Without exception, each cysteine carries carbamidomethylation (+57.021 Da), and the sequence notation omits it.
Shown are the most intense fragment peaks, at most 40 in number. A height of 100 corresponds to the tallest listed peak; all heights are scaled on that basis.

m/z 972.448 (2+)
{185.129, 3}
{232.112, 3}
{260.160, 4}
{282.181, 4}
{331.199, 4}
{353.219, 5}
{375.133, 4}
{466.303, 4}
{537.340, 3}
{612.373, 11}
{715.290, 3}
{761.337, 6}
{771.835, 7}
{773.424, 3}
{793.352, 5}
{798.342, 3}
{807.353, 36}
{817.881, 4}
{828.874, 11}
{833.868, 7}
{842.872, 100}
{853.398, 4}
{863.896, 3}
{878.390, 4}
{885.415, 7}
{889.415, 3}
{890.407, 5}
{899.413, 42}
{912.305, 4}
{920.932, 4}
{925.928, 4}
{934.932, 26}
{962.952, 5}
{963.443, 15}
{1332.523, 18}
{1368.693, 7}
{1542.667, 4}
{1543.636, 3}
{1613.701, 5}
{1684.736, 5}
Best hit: CVDFCTEKEYPLAALAG
Confidence in the match: 99%
Modified residues: only the fixed ones
Molecular formula: C85H130N20O28S2
Calculated monoisotopic mass: 1942.8805 Da
Bond coverage: 8 of 16
Matched peaks:
185.129  internal LA
232.112  a2
260.160  y3
282.181  internal PLA
331.199  y4
353.219  internal PLAA
375.133  b3
466.303  internal PLAAL
537.340  internal PLAALA
612.373  y7
715.290  b11(2+)
771.835  b12(2+)
798.342  b13-H2O(2+)
807.353  b13(2+)
833.868  b14-H2O(2+)
842.872  b14(2+)
890.407  b15-H2O(2+)
899.413  b15(2+)
925.928  b16-H2O(2+)
934.932  b16(2+)
963.443  precursor-H2O(2+)
1332.523  b10
1542.667  b12
1613.701  b13
1684.736  b14

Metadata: Recorded for this sample: run type: standard. The technique used to fragment the peptides was HCD. The sample consists of synthetic peptides.